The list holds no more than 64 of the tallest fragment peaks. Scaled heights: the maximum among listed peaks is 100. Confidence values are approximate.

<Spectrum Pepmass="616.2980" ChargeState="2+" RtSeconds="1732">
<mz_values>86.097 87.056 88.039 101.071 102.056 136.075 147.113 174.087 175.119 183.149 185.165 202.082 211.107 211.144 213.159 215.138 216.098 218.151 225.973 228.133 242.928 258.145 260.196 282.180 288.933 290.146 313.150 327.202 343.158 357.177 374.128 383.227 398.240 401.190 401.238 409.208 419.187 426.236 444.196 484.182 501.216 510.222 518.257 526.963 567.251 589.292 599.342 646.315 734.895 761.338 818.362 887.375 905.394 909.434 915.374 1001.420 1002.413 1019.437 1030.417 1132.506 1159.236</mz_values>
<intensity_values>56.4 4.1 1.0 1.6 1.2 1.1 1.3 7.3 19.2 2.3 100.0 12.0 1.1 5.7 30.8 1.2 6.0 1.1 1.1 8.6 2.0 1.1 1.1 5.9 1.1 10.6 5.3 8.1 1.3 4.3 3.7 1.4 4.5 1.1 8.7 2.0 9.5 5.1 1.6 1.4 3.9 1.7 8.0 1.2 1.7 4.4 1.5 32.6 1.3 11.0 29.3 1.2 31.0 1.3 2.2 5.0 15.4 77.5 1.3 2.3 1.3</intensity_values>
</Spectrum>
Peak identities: y(1) (175.119); y(2) (290.146); y(3) (419.187); y(4) (518.257); y(5) (589.292); y(6) (646.315); y(7) (761.338); y(8) (818.362); y(9) (905.394); y(10) (1019.437); y(10)^2 (510.222); b(2) (213.159); b(3) (327.202); y(9)-H2O^2 (444.196); y(10)-H2O (1001.420); y(10)-NH3 (1002.413); y(10)-H2O^2 (501.216); a(2) (185.165); int. NS-CO (174.087); int. NS (202.082); int. IN (228.133); int. N[+0.9840]GAV (343.158); int. GAVE (357.177); int. NSGN[+0.9840] (374.128); immonium L/I (86.097); immonium N (87.056); immonium D (88.039); immonium E (102.056)
Top hit: VINSGN[+0.9840]GAVEDR (confidence 99%)
Mods: deamidation on N6
Error: -2.1 ppm
Matched intensity: 86%
Bond coverage: 10 of 11
Source protein: CD44 antigen (CD44, P16070)
Protein positions: 683-694
Species: Homo sapiens
Measured neutral mass: 1230.581 Da

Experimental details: Sample organism: Homo sapiens. Sample conditions: run type: fraction series; material: primary fibroblasts, quiescent; genotype: mixed 1:1: Atg5 knockout and wild type with vector; method: SILAC 13C6 Arg/Lys heavy (wild type) vs light (Atg5-/-), high-pH fractionation, Q Exactive; silac mix: heavy wild type plus vector, light Atg5-/-; fraction: fraction 1. How were the ions fragmented? By HCD.